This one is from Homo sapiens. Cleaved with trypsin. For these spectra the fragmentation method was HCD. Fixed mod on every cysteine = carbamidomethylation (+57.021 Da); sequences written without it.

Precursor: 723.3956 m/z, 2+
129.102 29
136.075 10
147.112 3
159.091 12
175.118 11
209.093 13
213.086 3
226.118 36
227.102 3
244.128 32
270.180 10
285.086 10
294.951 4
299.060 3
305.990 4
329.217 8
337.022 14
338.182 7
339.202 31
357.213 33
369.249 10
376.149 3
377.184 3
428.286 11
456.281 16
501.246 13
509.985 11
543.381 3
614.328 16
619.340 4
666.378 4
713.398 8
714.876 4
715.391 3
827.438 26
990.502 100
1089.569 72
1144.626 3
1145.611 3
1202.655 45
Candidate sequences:
  DKLVYNVLYYR (99%)
PTMs: none | Chemical formula: C69H104N16O18 | Calculated monoisotopic mass: 1444.7715 Da | Precursor error: +3.6 ppm | Precursor neutral mass: 1444.777 Da
Marked peaks: 990.502 y7 | 1089.569 y8 | 1202.655 y9 | 226.118 b2-18 | 357.213 b3 | 244.128 b2 | 339.202 b3-18 | 827.438 y6 | 456.281 b4 | 614.328 y4 | 501.246 y3 | 428.286 a4 | 175.118 y1 | 136.075 Imm-Y | 713.398 y5 | 329.217 a3 | 338.182 y2 | 714.876 p-17^2+ | 619.340 b5 | 227.102 b2-17 | 377.184 internal-VYN